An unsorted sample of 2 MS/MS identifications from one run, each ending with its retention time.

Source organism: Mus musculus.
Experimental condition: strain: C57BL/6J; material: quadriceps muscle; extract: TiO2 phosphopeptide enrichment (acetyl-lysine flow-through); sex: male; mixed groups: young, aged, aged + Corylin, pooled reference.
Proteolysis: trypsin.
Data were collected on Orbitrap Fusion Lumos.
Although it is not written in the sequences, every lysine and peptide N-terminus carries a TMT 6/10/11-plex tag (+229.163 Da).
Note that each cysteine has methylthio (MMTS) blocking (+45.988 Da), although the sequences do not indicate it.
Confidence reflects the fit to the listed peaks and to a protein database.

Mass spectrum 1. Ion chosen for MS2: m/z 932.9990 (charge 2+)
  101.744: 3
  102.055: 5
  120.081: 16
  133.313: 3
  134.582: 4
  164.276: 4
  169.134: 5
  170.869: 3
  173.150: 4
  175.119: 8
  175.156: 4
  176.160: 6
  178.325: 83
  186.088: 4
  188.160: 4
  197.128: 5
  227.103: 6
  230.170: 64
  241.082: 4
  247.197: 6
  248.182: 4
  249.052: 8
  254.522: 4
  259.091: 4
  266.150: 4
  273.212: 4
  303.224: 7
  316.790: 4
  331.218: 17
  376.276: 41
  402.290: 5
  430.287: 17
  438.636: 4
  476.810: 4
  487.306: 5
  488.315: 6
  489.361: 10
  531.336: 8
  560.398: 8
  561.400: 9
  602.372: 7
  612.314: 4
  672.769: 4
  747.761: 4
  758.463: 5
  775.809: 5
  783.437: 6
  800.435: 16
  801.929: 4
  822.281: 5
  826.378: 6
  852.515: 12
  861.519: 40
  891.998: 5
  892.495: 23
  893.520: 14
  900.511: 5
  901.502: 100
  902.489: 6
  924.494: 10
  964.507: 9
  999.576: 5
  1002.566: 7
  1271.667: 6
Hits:
  TVTAM[+15.9949]DVVY[+79.9663]ALK (confidence 0.99)
Peak identities: 376.276 [y_1] | 489.361 [y_2] | 560.398 [y_3] | 902.489 [y_5] | 331.218 [b_1] | 430.287 [b_2] | 531.336 [b_3] | 602.372 [b_4] | 800.435 [b_6-CH4SO] | 303.224 [a_1] | 402.290 [a_2] | 924.494 [prec-NH3++] | 230.170 [cleaved tag]
Eluted at 70.5 min

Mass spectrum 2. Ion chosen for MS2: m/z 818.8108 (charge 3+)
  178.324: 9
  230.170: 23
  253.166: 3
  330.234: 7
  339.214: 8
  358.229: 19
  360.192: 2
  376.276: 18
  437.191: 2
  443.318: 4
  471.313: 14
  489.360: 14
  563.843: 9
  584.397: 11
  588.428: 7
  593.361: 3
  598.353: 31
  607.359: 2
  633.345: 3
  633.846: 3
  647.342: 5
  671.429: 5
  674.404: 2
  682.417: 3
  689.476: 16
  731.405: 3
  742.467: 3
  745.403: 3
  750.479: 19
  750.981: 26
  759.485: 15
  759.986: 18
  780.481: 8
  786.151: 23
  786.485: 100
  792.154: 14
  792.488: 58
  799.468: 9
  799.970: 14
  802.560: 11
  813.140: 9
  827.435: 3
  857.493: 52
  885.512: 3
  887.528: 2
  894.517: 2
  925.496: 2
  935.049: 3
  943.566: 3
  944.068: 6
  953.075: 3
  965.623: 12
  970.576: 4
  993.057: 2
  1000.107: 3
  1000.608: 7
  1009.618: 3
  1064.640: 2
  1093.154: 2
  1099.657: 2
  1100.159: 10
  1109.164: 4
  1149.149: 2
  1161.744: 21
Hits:
  QILSADLRS[+79.9663]PVYLTVLK (confidence 0.99)
Peak identities: 376.276 [y_1] | 489.360 [y_2] | 588.428 [y_3] | 689.476 [y_4] | 802.560 [y_5] | 965.623 [y_6] | 1161.744 [y_8] | 799.468 [y_11++] | 358.229 [b_1] | 471.313 [b_2] | 584.397 [b_3] | 671.429 [b_4] | 742.467 [b_5] | 857.493 [b_6] | 970.576 [b_7] | 563.843 [b_8++] | 647.342 [b_9++] | 745.403 [b_11++] | 750.479 [y_11-H3PO4++] | 943.566 [y_15-H3PO4++] | 1000.107 [y_16-H3PO4++] | 598.353 [b_9-H3PO4++] | 330.234 [a_1] | 443.318 [a_2] | 786.151 [prec-H3PO4+++] | 813.140 [prec-NH3+++] | 360.192 [PVY internal] | 437.191 [LRS[+79.9663] internal] | 230.170 [cleaved tag] | 750.981 [y_11-H3PO4++ isotope] | 799.970 [y_11++ isotope] | 944.068 [y_15-H3PO4++ isotope]
Eluted at 75.8 min